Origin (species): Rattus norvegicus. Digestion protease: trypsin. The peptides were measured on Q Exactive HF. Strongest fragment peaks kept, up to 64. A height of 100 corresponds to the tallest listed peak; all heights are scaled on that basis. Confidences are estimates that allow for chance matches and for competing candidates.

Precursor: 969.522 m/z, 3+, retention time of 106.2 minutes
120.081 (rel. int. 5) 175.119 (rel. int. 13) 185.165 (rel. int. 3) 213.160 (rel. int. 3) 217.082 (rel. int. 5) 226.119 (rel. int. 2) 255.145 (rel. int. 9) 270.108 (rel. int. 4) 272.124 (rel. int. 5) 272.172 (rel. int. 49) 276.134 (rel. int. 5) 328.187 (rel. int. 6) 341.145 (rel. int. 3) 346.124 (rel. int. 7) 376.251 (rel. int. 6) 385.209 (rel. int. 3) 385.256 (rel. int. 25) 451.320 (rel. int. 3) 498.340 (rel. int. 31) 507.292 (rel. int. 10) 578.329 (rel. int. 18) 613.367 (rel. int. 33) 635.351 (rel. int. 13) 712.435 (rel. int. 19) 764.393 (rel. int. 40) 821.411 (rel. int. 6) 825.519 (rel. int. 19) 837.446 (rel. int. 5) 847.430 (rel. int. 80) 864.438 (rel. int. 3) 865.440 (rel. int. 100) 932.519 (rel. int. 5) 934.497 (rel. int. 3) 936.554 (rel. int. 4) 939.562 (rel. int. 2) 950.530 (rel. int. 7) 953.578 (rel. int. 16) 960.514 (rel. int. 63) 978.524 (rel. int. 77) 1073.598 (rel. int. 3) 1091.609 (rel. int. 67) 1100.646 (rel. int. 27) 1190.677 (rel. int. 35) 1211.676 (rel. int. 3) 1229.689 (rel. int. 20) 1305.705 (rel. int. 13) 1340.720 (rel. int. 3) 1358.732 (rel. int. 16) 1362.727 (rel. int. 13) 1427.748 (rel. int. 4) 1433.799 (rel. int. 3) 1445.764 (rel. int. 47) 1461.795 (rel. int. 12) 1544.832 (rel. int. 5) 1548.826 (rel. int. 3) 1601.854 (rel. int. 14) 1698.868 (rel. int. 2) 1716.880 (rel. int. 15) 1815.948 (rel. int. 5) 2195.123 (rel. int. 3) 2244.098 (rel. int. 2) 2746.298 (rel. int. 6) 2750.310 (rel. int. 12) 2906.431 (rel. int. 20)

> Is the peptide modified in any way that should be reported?
Yes. On the peptide: a TMTpro tag on the N-terminus.

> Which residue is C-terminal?
Arginine (R).

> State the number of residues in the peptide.
The peptide is 24 residues long.

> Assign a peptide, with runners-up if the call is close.
(+304.21)-AMAGETILVDGVSEEFQLVDLLPR
Confidence: 0.99

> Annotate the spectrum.
865.440: b6
847.430: b6-H2O
978.524: b7
1091.609: b8
960.514: b7-H2O
272.172: y2
1445.764: y12
764.393: b5
1190.677: b9
613.367: y5
498.340: y4
1100.646: y9
385.256: y3
1229.689: y10
825.519: y7
712.435: y6
578.329: b3
953.578: y8
1358.732: y11
1716.880: y15
1601.854: y14
1362.727: b11
175.119: y1
1305.705: b10
635.351: b4
1461.795: b12
507.292: b2
255.145: y2-NH3
950.530: a7
346.124: SEE internal
376.251: b1
328.187: LVD internal
120.081: imm(F)
272.124: VDG internal
1815.948: y16
276.134: FQ internal
217.082: SE internal
837.446: a6
1544.832: y13
1427.748: y12-H2O
936.554: y8-NH3
185.165: LV-CO internal
2195.123: b18
1073.598: b8-H2O
385.209: LVDG internal
1548.826: b13
213.160: LV internal
1211.676: y10-H2O
1433.799: a12
1340.720: y11-H2O
1698.868: y15-H2O

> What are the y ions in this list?
y1, y2, y3, y4, y5, y6, y7, y8, y9, y10, y11, y12, y13, y14, y15 and y16.

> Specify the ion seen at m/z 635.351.
m/z 635.351 is due to b4, that is, the first 4 residues (AMAG), charge 1+.

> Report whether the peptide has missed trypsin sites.
There are none.

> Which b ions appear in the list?
b1, b2, b3, b4, b5, b6, b7, b8, b9, b10, b11, b12, b13 and b18.